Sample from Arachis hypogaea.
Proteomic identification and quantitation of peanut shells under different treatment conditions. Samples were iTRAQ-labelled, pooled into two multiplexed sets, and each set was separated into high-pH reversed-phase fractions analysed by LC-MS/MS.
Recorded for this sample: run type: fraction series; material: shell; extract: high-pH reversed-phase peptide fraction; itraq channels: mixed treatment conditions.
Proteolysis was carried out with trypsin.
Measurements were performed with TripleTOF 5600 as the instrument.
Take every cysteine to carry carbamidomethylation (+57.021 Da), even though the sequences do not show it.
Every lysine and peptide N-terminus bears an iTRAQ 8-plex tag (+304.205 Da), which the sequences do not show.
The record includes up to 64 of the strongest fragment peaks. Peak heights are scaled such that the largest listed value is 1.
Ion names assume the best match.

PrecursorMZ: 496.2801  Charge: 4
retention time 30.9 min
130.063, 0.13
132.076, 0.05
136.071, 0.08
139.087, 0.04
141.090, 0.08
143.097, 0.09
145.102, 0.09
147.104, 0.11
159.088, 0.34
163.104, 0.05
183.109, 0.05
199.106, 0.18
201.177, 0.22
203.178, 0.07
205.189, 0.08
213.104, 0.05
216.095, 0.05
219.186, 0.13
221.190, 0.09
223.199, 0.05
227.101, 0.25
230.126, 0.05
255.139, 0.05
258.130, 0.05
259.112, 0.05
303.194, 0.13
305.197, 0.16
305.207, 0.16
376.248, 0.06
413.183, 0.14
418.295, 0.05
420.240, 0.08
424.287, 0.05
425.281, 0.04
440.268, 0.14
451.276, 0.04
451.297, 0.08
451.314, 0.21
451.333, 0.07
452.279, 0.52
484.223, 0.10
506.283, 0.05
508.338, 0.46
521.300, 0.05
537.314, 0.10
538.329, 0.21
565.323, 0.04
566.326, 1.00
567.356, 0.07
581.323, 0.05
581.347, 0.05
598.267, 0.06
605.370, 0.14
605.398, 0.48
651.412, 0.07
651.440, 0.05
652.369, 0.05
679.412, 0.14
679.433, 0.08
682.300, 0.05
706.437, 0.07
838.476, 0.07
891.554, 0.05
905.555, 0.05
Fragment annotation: internal TP = 199.106; internal NT = 216.095; internal PE = 227.101; internal PEW = 413.183; a1 = 424.287; y1 = 451.314; b1 = 452.279; y2 = 508.338; a2 = 538.329; b2 = 566.326; y3 = 605.398; a3 = 651.412; b3 = 679.412; y4 = 706.437
Peptide: FNIPEWANTPGK
Conf.: 99%
Modified residues: only the fixed ones
Elemental formula: C78[13C]14H140N22[15N]2O24
Error: +1.5 ppm
Cleavages seen: 7 of 11
Protein: Uncharacterized protein (Ahy_B05g074259, A0A444YYC7)
Location: 91-102
Species: Arachis hypogaea
Residues the ladder does not order: P4-N8